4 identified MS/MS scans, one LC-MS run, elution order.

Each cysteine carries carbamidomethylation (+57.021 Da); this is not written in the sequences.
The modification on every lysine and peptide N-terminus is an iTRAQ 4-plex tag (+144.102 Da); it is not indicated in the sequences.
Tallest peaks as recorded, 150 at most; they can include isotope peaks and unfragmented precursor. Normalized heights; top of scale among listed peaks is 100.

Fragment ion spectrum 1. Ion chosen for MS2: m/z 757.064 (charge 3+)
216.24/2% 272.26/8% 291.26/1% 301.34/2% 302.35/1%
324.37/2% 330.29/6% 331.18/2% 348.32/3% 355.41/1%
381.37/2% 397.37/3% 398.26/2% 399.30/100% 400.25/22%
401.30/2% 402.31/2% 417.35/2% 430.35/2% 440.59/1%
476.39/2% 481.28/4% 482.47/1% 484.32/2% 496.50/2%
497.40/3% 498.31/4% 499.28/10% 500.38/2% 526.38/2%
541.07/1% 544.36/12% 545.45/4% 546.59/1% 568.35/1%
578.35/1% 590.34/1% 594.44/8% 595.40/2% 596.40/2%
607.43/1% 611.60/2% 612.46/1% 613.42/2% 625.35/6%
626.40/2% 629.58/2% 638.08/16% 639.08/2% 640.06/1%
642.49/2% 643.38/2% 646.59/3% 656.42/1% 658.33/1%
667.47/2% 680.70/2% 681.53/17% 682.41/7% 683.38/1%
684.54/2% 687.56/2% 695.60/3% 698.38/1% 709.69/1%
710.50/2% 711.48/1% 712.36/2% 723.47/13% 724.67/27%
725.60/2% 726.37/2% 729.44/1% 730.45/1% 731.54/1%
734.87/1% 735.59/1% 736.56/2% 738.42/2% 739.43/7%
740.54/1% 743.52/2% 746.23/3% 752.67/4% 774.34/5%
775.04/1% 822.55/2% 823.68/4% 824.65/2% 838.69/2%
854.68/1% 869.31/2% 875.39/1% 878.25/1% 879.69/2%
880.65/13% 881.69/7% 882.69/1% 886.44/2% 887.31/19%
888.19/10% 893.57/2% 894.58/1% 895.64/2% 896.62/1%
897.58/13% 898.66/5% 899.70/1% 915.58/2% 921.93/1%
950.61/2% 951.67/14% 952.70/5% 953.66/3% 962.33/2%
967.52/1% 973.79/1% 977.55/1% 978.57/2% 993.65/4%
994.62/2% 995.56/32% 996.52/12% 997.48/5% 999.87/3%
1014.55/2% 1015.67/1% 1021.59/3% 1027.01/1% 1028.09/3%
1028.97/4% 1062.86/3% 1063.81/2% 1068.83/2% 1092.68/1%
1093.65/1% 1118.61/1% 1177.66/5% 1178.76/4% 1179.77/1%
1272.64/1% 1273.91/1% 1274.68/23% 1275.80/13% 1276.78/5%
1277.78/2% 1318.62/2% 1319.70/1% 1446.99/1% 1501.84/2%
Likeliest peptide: ANS[+79.9663]PEKPPEAGAAHKPR
ID confidence: 0.99
Share of listed intensity explained: 65%
Bonds covered: 13 of 16
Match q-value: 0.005
Peak identities: 272.26 y2, 330.29 b2, 399.30 b3-H3PO4, 400.25 b3-H3PO4 M+1, 497.40 b3, 544.36 y3, 545.45 y3 M+1, 594.44 b4, 625.35 b5-H3PO4, 626.40 b5-H3PO4 M+1, 638.08 y11++, 646.59 b10-H3PO4++, 681.53 y4, 682.41 y4 M+1, 695.60 b10++, 723.47 b5, 724.67 precursor-H3PO4+++, 746.23 b13-H3PO4++, 752.67 y5, 823.68 y6, 824.65 y6 M+1, 838.69 y13++, 880.65 y7, 881.69 y7 M+1, 887.31 y14++, 897.58 b6-H3PO4, 898.66 b6-H3PO4 M+1, 951.67 y8, 952.70 y8 M+1, 995.56 b6, 996.52 b6 M+1, 1177.66 y10, 1178.76 y10 M+1, 1274.68 y11, 1275.80 y11 M+1

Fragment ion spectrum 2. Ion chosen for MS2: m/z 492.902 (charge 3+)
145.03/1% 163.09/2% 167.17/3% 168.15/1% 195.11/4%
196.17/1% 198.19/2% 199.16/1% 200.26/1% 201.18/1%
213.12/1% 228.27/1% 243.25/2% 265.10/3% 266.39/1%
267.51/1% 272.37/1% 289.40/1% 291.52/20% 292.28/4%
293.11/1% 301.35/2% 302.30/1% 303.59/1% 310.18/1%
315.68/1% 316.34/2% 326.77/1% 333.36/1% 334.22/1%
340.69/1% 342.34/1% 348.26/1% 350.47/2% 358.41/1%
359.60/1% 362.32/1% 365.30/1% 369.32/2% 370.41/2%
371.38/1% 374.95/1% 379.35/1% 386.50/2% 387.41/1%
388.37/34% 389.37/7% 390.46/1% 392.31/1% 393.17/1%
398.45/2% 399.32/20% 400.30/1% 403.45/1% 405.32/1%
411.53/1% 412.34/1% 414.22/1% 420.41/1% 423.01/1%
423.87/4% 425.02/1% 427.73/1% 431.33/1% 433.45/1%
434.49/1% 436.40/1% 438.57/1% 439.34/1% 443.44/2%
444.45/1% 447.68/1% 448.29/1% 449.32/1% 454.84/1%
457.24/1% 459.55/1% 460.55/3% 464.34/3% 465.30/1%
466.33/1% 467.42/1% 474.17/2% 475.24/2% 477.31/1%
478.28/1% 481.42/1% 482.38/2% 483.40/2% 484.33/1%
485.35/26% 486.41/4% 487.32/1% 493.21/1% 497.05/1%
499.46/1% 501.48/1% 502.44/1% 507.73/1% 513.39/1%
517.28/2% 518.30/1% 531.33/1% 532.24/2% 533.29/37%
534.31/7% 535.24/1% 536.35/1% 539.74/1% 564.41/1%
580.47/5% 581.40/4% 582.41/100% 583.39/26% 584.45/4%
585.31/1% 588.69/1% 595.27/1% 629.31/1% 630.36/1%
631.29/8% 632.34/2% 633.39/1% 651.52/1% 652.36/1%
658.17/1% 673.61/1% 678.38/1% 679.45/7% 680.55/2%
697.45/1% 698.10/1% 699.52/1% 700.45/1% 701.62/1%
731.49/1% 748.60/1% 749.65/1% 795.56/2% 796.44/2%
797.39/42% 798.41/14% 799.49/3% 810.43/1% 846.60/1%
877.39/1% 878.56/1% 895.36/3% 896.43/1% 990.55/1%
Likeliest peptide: RYS[+79.9663]PS[+79.9663]PPPK
ID confidence: 0.99
Share of listed intensity explained: 72%
Bonds covered: 6 of 8
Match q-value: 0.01
Peak identities: 291.52 y4++, 301.35 b1, 388.37 y2, 389.37 y2 M+1, 399.32 b5-H3PO4++, 423.87 y6++, 464.34 b2, 465.30 b2 M+1, 485.35 y3, 486.41 y3 M+1, 533.29 b3-H3PO4, 534.31 b3-H3PO4 M+1, 582.41 y4, 583.39 y4 M+1, 631.29 b3, 632.34 b3 M+1, 797.39 b5-H3PO4, 798.41 b5-H3PO4 M+1, 895.36 b5, 896.43 b5 M+1

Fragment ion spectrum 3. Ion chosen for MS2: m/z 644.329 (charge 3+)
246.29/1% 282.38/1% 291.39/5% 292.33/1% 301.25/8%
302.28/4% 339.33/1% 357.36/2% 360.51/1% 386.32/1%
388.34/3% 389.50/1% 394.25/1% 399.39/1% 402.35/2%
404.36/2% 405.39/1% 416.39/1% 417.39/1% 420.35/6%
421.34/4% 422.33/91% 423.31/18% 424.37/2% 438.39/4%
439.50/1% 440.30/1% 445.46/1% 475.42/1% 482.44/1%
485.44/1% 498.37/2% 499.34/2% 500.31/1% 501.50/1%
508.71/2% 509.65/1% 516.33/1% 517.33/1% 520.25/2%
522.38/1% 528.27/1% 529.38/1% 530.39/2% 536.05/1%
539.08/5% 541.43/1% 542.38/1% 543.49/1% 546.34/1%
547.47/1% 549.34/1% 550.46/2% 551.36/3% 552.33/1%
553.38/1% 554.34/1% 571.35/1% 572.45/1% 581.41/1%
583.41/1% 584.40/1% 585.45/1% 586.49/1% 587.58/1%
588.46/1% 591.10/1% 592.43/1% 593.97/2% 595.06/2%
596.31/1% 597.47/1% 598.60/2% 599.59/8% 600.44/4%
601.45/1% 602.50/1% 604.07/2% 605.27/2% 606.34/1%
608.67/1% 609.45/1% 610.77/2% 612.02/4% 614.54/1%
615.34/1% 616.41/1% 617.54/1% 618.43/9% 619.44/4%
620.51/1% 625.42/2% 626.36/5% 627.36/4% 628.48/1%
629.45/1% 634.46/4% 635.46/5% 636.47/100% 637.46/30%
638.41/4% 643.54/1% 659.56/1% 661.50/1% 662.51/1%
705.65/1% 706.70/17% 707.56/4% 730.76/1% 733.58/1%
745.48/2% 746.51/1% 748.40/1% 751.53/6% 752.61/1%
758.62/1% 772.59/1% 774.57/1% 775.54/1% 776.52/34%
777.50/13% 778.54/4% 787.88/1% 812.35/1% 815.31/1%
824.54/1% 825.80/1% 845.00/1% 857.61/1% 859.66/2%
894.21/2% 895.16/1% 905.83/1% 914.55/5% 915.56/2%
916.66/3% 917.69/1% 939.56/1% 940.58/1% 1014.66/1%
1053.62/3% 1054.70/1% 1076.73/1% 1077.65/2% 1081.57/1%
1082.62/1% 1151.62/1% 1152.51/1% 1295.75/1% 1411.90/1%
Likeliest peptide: HGT[+79.9663]PQKYDPTFK
ID confidence: 0.95
Share of listed intensity explained: 61%
Bonds covered: 7 of 11
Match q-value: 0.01
Peak identities: 291.39 y1, 420.35 y2-H2O, 422.33 b3-H3PO4, 423.31 b3-H3PO4 M+1, 438.39 y2, 439.50 y2 M+1, 520.25 b3, 599.59 b8-H3PO4++, 618.43 y4-H2O, 636.47 y4, 637.46 y4 M+1, 706.70 y9++, 745.48 b5, 746.51 b5 M+1, 751.53 y5, 752.61 y5 M+1, 776.52 y11-H3PO4++, 914.55 y6, 915.56 y6 M+1

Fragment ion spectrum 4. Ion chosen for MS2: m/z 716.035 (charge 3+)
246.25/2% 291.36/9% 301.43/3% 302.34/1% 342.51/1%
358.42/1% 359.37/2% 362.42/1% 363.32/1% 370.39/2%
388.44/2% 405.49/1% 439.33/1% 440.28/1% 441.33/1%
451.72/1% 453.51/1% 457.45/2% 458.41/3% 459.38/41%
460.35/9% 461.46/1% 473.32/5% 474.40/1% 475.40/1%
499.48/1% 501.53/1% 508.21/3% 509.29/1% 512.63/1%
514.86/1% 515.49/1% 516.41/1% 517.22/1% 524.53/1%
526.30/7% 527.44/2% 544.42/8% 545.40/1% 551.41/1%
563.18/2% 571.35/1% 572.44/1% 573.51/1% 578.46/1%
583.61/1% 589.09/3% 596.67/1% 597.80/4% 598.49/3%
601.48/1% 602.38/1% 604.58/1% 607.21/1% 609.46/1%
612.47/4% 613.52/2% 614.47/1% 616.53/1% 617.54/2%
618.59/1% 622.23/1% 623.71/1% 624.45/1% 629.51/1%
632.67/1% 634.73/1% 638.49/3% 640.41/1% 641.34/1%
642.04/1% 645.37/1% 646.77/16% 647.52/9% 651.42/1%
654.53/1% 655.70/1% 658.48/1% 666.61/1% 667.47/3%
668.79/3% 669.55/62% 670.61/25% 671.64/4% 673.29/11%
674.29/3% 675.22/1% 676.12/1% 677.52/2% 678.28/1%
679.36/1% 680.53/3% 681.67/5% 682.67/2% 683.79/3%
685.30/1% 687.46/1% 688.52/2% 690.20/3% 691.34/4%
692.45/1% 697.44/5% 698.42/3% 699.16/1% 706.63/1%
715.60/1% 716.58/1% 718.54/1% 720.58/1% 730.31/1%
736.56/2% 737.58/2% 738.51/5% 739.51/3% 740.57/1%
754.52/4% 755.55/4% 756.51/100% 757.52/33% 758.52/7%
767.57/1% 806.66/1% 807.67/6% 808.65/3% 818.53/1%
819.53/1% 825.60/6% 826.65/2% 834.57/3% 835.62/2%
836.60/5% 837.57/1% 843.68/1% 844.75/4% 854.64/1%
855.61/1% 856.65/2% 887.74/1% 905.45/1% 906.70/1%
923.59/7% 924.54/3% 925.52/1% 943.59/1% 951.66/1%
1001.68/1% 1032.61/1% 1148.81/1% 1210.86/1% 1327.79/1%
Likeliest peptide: TLNAET[+79.9663]PKSS[+79.9663]PLPAK
ID confidence: 0.98
Share of listed intensity explained: 63%
Bonds covered: 8 of 14
Peak identities: 291.36 y1, 459.38 y3, 460.35 y3 M+1, 473.32 b3, 474.40 b3 M+1, 544.42 b4, 545.40 b4 M+1, 612.47 b8++, 646.77 y9++ or b9-H2O++, 669.55 y5, 670.61 y5 M+1, 673.29 b5, 674.29 b5 M+1, 737.58 y10++, 738.51 y6-H3PO4, 756.51 b6-H3PO4, 757.52 b6-H3PO4 M+1, 825.60 y7-H3PO4, 826.65 y7-H3PO4 M+1, 836.60 y6, 837.57 y6 M+1, 923.59 y7, 924.54 y7 M+1

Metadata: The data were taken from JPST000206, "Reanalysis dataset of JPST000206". The sample comes from Homo sapiens. Quantitative phosphoproteomics comparing a metastatic clone of the colorectal cancer cell line HCT116 with its non-metastatic parent clone. IMAC phosphopeptide enrichment, iTRAQ labelling (metastatic 116/117, parent 114/115), SCX fractionation, reversed-phase LC-MS/MS on LTQ Orbitrap Velos with HCD or CID fragmentation. Protein cleavage by trypsin. Acquisition instrument: LTQ Orbitrap Velos. MS2 resolution: low (0.5 m/z tolerance).